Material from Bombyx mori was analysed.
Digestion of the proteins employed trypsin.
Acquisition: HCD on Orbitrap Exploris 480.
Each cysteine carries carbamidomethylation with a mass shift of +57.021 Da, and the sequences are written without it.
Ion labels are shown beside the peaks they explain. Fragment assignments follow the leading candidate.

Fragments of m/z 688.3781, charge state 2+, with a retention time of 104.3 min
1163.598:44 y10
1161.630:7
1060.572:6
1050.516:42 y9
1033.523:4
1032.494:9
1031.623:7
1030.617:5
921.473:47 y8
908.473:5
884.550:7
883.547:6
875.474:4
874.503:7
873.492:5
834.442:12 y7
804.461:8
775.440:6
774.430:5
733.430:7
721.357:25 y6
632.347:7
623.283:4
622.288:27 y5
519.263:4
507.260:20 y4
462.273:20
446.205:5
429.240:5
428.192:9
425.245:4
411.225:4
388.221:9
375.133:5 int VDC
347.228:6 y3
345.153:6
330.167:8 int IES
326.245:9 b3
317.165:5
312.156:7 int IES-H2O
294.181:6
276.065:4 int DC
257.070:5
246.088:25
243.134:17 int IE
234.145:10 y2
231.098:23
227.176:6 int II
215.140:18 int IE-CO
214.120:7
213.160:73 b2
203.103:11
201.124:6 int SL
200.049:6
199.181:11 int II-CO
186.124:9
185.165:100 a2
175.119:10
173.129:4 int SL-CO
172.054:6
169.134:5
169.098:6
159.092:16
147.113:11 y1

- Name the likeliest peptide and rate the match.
  VIIESLVDCLSK
Chance of being right: 99%